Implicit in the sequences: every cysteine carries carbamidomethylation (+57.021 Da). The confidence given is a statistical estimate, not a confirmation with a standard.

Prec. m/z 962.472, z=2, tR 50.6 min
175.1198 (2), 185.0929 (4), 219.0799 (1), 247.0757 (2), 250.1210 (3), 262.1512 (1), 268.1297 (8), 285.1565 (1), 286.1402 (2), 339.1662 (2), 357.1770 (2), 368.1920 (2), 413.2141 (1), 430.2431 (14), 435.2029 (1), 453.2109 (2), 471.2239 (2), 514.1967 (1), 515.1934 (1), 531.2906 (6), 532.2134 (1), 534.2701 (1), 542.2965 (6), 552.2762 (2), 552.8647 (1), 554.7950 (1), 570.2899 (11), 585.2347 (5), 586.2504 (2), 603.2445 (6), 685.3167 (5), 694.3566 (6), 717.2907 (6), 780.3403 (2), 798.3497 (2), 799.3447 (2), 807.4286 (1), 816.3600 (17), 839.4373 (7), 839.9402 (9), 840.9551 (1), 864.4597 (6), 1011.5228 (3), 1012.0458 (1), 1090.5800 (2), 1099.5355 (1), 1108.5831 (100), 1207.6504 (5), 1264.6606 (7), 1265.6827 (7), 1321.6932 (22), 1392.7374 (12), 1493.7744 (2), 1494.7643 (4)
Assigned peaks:
y1 +R: 175.1198
y2 +S: 262.1512
y4 +PA: 430.2431
y5 +T: 531.2906
y6 +Y: 694.3566
y8 +GL: 864.4597
y9 +F: 1011.5228
y10 +P: 1108.5831
y10(2+): 554.7950
y11 +V: 1207.6504
y13 +GG: 1321.6932
y14 +A: 1392.7374
y15 +T: 1493.7744
y17(2+) +PS: 839.4373
b2 +MD: 247.0757
b5 +PST: 532.2134
b6 +A: 603.2445
b8 +GG: 717.2907
b9 +V: 816.3600
y4-17: 413.2141
y10-18: 1090.5800
b5-18: 514.1967
b6-18: 585.2347
b9-18: 798.3497
a2: 219.0799
internal PS: 185.0929
internal PST-18: 268.1297
internal AGGV: 285.1565
internal PST: 286.1402
internal PSTA: 357.1770
internal PSTAGG: 471.2239
y17(2+) M+1: 839.9402
Assignment: MDPSTAGGVPFGLYTPASR (confidence 0.99)
Mods: none

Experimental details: Sample source (organism): Homo sapiens. Method used for fragmentation: HCD.